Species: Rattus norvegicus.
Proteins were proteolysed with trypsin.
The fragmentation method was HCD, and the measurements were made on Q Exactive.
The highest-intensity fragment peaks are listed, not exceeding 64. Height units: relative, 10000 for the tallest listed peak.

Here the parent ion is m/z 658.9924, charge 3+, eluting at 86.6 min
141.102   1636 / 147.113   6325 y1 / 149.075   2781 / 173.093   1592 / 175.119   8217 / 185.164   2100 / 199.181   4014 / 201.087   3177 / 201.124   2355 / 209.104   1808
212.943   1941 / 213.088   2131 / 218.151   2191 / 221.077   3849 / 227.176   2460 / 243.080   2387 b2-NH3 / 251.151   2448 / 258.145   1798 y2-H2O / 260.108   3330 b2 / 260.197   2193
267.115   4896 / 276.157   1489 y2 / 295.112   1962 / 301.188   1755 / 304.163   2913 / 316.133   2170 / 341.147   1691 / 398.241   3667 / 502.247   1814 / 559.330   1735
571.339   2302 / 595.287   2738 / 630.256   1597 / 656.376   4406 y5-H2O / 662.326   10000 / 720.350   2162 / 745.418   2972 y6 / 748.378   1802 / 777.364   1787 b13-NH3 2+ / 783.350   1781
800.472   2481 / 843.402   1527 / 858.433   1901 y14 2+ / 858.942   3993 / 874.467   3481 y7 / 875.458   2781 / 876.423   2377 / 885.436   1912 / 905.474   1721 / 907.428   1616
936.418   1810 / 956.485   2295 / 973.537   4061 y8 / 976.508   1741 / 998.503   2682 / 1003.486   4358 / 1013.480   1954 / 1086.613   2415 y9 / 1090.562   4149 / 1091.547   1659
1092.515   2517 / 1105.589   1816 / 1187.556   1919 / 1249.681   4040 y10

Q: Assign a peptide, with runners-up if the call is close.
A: MQEEAHYLVEAIREEK (99%)

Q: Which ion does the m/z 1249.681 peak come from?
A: Peak m/z 1249.681 -> y10: the last 10 residues (YLVEAIREEK), charge 1+.